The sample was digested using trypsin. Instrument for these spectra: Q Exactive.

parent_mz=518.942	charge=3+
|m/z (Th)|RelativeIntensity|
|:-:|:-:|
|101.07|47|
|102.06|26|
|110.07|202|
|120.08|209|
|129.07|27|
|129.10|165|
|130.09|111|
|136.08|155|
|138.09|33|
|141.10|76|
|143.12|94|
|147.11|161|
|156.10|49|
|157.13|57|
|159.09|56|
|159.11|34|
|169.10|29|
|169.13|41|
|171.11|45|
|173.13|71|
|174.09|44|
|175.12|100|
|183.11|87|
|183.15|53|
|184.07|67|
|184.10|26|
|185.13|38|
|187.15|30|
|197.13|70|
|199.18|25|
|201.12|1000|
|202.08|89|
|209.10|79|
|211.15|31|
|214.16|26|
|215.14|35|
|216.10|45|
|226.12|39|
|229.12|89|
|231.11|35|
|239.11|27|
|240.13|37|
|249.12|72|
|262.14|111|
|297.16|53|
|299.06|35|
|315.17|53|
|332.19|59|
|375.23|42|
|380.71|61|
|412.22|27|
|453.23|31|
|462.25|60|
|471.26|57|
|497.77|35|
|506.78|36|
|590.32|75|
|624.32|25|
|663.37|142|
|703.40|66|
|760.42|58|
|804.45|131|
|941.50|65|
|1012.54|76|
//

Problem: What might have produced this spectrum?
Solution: DLNSIAHTLSQLDK (confidence 99%)

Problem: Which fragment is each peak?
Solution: Q immonium 101.07, H immonium 110.07, y1-H2O+ 129.10, y1-NH3+ 130.09, y1+ 147.11, IA-CO internal 157.13, NS-CO internal 174.09, NS-H2O internal 184.07, IA internal 185.13, TL-CO internal 187.15, TL-H2O internal 197.13, a2+ 201.12, NS internal 202.08, AH internal 209.10, TL internal 215.14, SQ internal 216.10, b2+ 229.12, HT internal 239.11, y2+ 262.14, a3+ 315.17, y3+ 375.23, y8-H2O++ 462.25, y8++ 471.26, y9-H2O++ 497.77, y9++ 506.78, y5+ 590.32, y6+ 703.40, y7+ 804.45, y8+ 941.50, y9+ 1012.54

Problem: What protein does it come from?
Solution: Uncharacterized protein (NCU08959, Q7S797), residues 123 to 136.

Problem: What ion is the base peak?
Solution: The signal at m/z 201.12 is annotated a2+: the first 2 residues (DL), charge 1+, minus CO.